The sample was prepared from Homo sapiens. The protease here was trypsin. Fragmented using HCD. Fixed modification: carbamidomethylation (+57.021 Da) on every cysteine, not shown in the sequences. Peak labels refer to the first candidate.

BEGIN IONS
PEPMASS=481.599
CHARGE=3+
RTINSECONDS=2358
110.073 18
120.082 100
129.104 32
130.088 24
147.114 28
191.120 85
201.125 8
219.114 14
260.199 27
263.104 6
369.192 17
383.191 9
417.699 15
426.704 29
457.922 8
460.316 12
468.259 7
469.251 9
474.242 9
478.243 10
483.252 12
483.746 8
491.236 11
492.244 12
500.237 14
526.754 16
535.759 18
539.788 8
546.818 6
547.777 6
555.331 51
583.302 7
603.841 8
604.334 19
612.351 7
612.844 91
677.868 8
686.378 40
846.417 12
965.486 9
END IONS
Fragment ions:
mz,ion
147.114,y(1) +K
260.199,y(2) +L
460.316,y(4) +SI
555.331,y(9)²⁺
612.844,y(10)²⁺ +D
686.378,y(11)²⁺ +F
457.922,y(11)³⁺
219.114,b(2) +AF
846.417,b(7)
492.244,b(8)²⁺ +H
535.759,b(9)²⁺ +S
129.104,y(1)-H2O
130.088,y(1)-NH3
546.818,y(9)-NH3²⁺
603.841,y(10)-H2O²⁺
604.334,y(10)-NH3²⁺
677.868,y(11)-NH3²⁺
526.754,b(9)-H2O²⁺
583.302,b(10)-H2O²⁺
191.120,a(2)
201.125,internal SI
263.104,internal FD
110.073,immonium H
120.082,immonium F
Plausible peptides:
1. AFDLRQN[Deamidated]HSILK (weak)
2. AFDLRQ[Deamidated]NHSILK (weak)
Organism: Homo sapiens | Neutral mass: 1441.775 Da